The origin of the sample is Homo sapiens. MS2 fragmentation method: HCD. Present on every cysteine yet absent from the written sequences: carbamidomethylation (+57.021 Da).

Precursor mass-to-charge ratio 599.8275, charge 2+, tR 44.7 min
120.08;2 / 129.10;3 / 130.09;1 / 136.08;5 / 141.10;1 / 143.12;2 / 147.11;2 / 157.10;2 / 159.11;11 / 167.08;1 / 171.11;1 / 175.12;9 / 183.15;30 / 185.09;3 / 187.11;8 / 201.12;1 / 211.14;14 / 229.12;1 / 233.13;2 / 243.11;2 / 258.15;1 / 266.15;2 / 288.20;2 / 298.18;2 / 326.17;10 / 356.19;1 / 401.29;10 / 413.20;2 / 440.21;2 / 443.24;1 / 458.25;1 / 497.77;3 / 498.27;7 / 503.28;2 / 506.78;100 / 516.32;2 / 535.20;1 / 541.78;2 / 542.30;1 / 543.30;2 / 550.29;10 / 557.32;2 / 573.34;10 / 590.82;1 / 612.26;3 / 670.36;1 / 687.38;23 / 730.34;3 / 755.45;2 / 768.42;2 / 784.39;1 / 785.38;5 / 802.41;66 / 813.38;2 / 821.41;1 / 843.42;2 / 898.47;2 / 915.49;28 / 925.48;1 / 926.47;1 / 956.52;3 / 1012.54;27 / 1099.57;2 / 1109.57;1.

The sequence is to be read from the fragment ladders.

The precursor ion (m/z 599.8275, charge 2+) has a neutral mass of 1197.640 Da.

The y ions, taken from the C-terminus, build up from water plus a proton (19.018):
y1 175.12: +156.10 = R
y2 288.20: +113.08 = L/I
y3 401.29: +113.09 = L/I
y4 516.32: +115.03 = D
y5 573.34: +57.02 = G
y6 687.38: +114.04 = N
y7 802.41: +115.03 = D
y8 915.49: +113.08 = L/I
y9 1012.54: +97.05 = P
y10 1099.57: +87.03 = S
Subtracting the last y ion from MH+: 99.08 = V

We match the spectrum to VSPLDNGDLIR, calculated mass 1197.635 Da. Note that the steps do not separate L from I.

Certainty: confident, 99%
Interpreted peaks:
y1 175.12
y2 288.20
y3 401.29
y4 516.32
y5 573.34
y6 687.38
y7 802.41
y8 915.49
y8++ 458.25
y9 1012.54
y9++ 506.78
y10 1099.57
y10++ 550.29
b2 187.11
y6-NH3 670.36
y7-H2O 784.39
y7-NH3 785.38
y8-NH3 898.47
y9-H2O++ 497.77
y9-NH3++ 498.27
b3-H2O 266.15
a2 159.11
prec-H2O++ 590.82
internal-SP-CO 157.10
internal-SP-H2O 167.08
internal-PL-CO 183.15
internal-SP 185.09
internal-LD-CO 201.12
internal-PL 211.14
internal-LD 229.12
internal-SPL 298.18
internal-PLD 326.17
internal-SPLD 413.20
internal-PLDN 440.21
internal-PLDNGD 612.26